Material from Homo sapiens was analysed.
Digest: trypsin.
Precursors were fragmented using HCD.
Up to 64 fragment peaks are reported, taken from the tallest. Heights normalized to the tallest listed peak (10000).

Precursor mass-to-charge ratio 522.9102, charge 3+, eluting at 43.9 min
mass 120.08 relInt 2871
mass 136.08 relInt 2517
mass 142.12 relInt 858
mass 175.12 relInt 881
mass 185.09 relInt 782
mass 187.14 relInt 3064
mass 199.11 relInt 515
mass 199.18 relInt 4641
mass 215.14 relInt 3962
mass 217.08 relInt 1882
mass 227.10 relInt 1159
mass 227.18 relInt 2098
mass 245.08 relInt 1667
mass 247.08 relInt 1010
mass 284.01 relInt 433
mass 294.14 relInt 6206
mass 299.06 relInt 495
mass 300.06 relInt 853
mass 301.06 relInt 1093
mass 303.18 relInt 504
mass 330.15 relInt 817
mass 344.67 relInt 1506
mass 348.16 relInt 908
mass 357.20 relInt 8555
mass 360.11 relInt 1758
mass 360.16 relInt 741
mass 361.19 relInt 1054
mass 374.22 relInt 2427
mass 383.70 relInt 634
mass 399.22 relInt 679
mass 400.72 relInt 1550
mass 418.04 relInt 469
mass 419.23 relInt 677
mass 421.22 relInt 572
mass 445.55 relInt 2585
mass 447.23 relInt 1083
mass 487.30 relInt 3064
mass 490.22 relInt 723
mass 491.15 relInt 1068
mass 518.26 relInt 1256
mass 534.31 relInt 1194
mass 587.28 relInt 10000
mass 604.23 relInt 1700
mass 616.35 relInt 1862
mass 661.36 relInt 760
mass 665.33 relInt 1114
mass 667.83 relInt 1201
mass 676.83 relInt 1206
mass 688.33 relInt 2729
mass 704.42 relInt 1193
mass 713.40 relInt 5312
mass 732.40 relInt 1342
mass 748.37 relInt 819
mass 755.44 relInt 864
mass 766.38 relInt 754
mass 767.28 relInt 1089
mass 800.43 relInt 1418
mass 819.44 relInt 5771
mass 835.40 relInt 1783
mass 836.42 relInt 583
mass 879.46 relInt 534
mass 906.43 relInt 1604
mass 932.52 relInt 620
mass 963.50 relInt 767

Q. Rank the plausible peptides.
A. DEDMLYSPELAQR [firm]

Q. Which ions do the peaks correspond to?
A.
y6++ 357.20
y6 713.40
y4 487.30
imm Y 136.08
y3 374.22
a2 217.08
y5 616.35
b3 360.11
b5 604.23
b2 245.08
y7++ 400.72
y7 800.43
b4 491.15
int. YSP 348.16
y1 175.12
int. YSP-H2O 330.15
y8 963.50
int. DML 360.16
y2 303.18

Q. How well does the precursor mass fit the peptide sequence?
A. Theoretical m/z 522.9083; mass error +3.6 ppm.

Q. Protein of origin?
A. WW domain-binding protein 11 (WBP11, Q9Y2W2), residues 231 to 243.

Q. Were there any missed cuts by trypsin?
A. None.

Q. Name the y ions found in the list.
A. y1, y2, y3, y4, y5, y6, y7 and y8.